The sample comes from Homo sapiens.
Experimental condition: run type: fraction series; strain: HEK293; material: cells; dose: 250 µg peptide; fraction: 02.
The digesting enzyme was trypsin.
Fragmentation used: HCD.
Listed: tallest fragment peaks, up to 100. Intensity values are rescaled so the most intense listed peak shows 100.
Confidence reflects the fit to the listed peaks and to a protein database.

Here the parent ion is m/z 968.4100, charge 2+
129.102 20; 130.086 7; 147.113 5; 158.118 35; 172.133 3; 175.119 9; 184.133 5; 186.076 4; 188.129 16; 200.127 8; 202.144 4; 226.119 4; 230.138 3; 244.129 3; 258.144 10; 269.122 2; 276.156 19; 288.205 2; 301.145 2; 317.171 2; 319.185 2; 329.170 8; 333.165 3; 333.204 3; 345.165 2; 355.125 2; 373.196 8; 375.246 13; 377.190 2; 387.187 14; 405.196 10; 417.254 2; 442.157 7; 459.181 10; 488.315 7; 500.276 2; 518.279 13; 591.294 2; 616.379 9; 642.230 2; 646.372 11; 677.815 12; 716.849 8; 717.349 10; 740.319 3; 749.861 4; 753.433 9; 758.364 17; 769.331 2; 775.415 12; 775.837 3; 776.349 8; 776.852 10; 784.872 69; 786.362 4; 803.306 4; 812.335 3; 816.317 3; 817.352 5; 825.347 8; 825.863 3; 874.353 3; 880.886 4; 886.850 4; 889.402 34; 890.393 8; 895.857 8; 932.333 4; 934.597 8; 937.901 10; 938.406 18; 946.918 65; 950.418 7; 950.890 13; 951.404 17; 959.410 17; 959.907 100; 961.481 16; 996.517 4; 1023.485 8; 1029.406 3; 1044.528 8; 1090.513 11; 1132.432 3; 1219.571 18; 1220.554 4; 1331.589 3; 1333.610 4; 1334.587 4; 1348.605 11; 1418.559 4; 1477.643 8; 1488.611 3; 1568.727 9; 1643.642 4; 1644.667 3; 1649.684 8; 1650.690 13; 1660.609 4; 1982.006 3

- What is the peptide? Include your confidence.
  (+43.01)-DKGDEEEEGEEKLEEK
ID confidence: 90%
Alternatives: nothing close

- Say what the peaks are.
  959.907 → precursor-NH3++
889.402 → y15++
129.102 → y1-H2O
276.156 → y2
1219.571 → y10
959.410 → precursor-H2O++
961.481 → y8
387.187 → y3-H2O
518.279 → y4
1650.690 → y14 13C
775.415 → y6
1348.605 → y11
646.372 → y5
1090.513 → y9
405.196 → y3
459.181 → b4
258.144 → y2-H2O
1649.684 → y14
825.347 → y14++
1477.643 → y12
442.157 → b4-NH3
130.086 → y1-NH3
147.113 → y1
880.886 → y15-NH3++
1418.559 → b12
1643.642 → b14-NH3
886.850 → b15-NH3++
1331.589 → y11-NH3
269.122 → b2-H2O
500.276 → y4-H2O

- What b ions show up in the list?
  b4 and b12.